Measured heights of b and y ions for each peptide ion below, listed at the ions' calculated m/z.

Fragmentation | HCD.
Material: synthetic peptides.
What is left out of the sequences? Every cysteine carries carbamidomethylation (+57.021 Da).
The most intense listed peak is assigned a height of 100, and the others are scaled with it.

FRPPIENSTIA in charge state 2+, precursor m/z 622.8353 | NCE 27
203.139 37.60 y2
304.177 34.94 b2
370.708 1.12 b6++
391.219 0.75 y4
427.730 19.27 b7++
471.246 12.21 b8++
521.769 45.95 b9++
578.311 40.72 b10++
611.366 13.70 b5
740.409 18.09 b6
854.452 16.24 b7
941.484 43.24 b8
941.494 43.24 y9
1042.532 100.00 b9
1155.616 2.43 b10

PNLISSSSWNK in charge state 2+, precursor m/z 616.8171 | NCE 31
147.113 28.91 y1
212.103 100.00 b2
261.156 15.98 y2
325.187 87.21 b3
438.271 14.53 b4
447.235 8.10 y3
534.267 9.09 y4
621.299 9.19 y5
708.331 15.99 y6
795.363 84.96 y7
908.447 48.39 y8
1021.531 29.03 y9
1135.574 21.29 y10

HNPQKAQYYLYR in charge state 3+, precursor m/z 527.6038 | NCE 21
175.119 1.22 y1
252.109 45.39 b2
338.182 1.79 y2
338.680 4.53 b6++
402.709 3.34 b7++
451.266 2.94 y3
477.220 3.30 b4
484.241 3.47 b8++
488.748 1.67 y7++
552.795 1.56 y8++
605.315 1.45 b5
614.330 6.48 y4
665.351 100.00 y10++
722.373 36.50 y11++
777.393 11.06 y5
905.452 6.90 y6
976.489 4.65 y7

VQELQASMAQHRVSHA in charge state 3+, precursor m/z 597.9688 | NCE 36
227.114 32.47 y2
228.134 100.00 b2
314.146 25.81 y3
357.177 39.16 b3
413.214 13.93 y4
417.720 8.51 y7++
453.239 24.85 y8++
518.759 13.85 y9++
562.275 40.31 y10++
569.315 32.42 y5
597.793 55.13 y11++
661.823 18.60 y12++
706.374 64.79 y6
718.365 28.34 y13++
782.886 11.71 y14++
783.396 27.71 b14++
834.433 62.65 y7
905.470 45.02 y8
1036.510 33.42 y9
1123.542 62.01 y10
1194.580 48.56 y11

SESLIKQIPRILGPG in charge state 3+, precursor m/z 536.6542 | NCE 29
173.092 37.01 y2
217.082 16.04 b2
230.114 13.26 y3
304.114 4.75 b3
343.198 0.64 y4
355.221 5.60 y7++
393.721 2.57 b7++
411.763 0.40 y8++
417.198 6.37 b4
450.263 0.37 b8++
530.282 5.86 b5
539.840 4.13 y10++
576.840 7.01 b10++
596.382 4.06 y11++
612.383 1.62 y6
633.382 8.04 b11++
652.924 1.95 y12++
658.377 2.41 b6
689.924 17.79 b12++
696.440 32.18 y13++
709.436 51.66 y7
718.435 100.00 b13++
760.962 1.38 y14++
786.436 13.50 b7
822.520 2.86 y8
899.520 2.38 b8
950.578 3.15 y9
1078.673 0.93 y10

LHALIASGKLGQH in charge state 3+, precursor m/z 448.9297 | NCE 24
156.077 24.22 y1
227.624 1.19 y4++
251.150 55.58 b2
291.672 1.86 y5++
310.200 1.44 b6++
320.182 5.21 y6++
322.187 12.53 b3
341.157 8.24 y3
363.698 9.10 y7++
399.217 10.97 y8++
435.271 8.41 b4
446.274 2.33 b9++
454.241 14.49 y4
455.759 18.35 y9++
502.816 3.24 b10++
512.301 13.13 y10++
547.819 100.00 y11++
582.336 2.42 y5
595.356 7.05 b12++
616.349 10.73 y12++
619.393 7.92 b6
639.357 8.24 y6
706.425 2.51 b7
726.389 16.20 y7
763.446 1.83 b8
797.426 13.31 y8
910.510 5.92 y9

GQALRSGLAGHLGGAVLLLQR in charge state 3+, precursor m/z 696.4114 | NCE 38
175.119 25.61 y1
186.087 9.65 b2
257.124 6.76 b3
303.178 4.13 y2
416.262 5.65 y3
456.257 3.63 b10++
524.786 28.17 b11++
526.310 2.97 b5
529.346 9.77 y4
581.328 10.41 b12++
609.839 2.60 b13++
613.342 2.39 b6
638.349 14.14 b14++
642.430 13.77 y5
670.363 3.64 b7
673.868 10.96 b15++
723.402 8.26 b16++
741.498 11.13 y6
783.447 6.51 b8
812.535 3.41 y7
854.484 14.89 b9
869.557 12.21 y8
911.506 100.00 b10
926.578 92.43 y9
1039.662 39.31 y10
1048.565 7.97 b11

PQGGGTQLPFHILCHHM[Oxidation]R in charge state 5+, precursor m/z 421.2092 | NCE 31
175.119 45.04 y1
226.119 93.12 b2
230.110 28.30 y3++
283.140 48.17 b3
298.640 18.33 y4++
322.154 21.53 y2
340.162 57.57 b4
373.848 47.68 y8+++
378.655 21.22 y5++
397.183 41.53 b5
422.871 21.28 y9+++
435.197 40.33 y6++
455.222 95.90 y10+++
459.213 54.54 y3
491.739 61.62 y7++
492.917 5.61 y11+++
498.231 21.85 b6
560.269 100.00 y8++
560.780 59.52 b11++
596.272 25.63 y4
607.300 14.77 y15+++
626.289 33.59 b7
633.803 45.58 y9++
682.329 32.86 y10++
756.303 24.02 y5
869.387 40.26 y6
982.471 17.49 y7

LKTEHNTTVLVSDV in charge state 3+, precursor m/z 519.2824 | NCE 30
118.086 64.11 y1
233.113 52.88 y2
242.186 7.23 b2
320.145 16.27 y3
362.193 4.83 b6++
412.717 4.55 b7++
463.241 30.57 b8++
512.775 92.29 b9++
569.317 100.00 b10++
609.336 7.68 b5
618.851 30.30 b11++
662.367 7.35 b12++
719.880 6.08 b13++
723.378 13.13 b6
824.426 5.00 b7
925.474 21.07 b8
1024.542 38.84 b9
1137.626 26.64 b10

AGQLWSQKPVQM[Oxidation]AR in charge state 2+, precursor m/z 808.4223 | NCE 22
175.119 6.38 y1
257.124 22.28 b3
370.208 14.43 b4
521.250 7.39 y4
556.288 28.22 b5
623.822 37.40 y10++
643.320 12.74 b6
680.364 21.46 y11++
717.371 100.00 y6
744.393 18.24 y12++
771.378 14.93 b7
845.466 25.12 y7
899.473 24.77 b8
973.525 11.51 y8
1060.557 46.97 y9
1246.636 20.30 y10

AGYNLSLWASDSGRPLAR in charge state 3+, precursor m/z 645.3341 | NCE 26
129.066 1.46 b2
175.119 1.01 y1
292.129 2.60 b3
378.727 5.03 y7++
406.172 6.84 b4
436.241 1.30 y8++
479.757 5.04 y9++
515.275 14.62 y10++
519.256 8.20 b5
606.288 2.48 b6
608.315 34.28 y11++
664.857 29.32 y12++
708.373 100.00 y13++
719.372 1.54 b7
756.448 1.15 y7
764.915 35.18 y14++
821.937 35.64 y15++
903.468 6.93 y16++
931.979 4.72 y17++

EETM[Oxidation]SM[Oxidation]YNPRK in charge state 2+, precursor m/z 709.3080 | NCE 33
147.113 4.75 y1
259.092 27.32 b2
303.214 3.96 y2
360.140 11.10 b3
400.267 100.00 y3
456.224 17.47 y7++
514.310 53.71 y4
529.742 17.38 y8++
580.265 56.79 y9++
644.787 8.37 y10++
824.408 22.30 y6
911.440 61.91 y7
1058.476 13.84 y8
1159.523 12.89 y9